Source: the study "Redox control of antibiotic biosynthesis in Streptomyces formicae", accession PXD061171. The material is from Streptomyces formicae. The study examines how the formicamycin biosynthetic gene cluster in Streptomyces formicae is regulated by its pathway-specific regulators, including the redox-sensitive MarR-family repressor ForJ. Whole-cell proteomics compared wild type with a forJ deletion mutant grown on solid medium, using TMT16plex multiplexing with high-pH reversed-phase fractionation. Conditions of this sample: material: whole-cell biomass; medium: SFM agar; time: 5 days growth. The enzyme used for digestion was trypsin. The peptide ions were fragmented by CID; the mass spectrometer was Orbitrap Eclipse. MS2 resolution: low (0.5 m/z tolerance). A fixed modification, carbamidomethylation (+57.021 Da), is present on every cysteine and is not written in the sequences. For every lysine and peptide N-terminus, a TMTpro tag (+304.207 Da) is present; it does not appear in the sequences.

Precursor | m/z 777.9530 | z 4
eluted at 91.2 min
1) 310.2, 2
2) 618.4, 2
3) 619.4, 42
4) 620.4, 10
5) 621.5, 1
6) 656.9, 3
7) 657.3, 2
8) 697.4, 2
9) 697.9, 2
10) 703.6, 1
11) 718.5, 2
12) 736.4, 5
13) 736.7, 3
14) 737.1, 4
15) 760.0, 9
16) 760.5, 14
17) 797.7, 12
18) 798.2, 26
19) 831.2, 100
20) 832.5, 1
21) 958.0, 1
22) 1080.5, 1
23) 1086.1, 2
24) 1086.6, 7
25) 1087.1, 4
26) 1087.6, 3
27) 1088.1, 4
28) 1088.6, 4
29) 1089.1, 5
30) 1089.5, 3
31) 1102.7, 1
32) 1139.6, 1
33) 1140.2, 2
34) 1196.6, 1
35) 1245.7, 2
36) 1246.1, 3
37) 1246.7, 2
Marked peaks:
- 619.4: y3
- 656.9: b5++
- 1246.1: b17++
- 831.2: y5 or b17+++
- 620.4: y3 iso1
Ranked matches:
* EFLWKPENPEASAVALVPAK - about even, 60%
* another sequence or form - about even, 40%
Precursor neutral mass: 3107.783 Da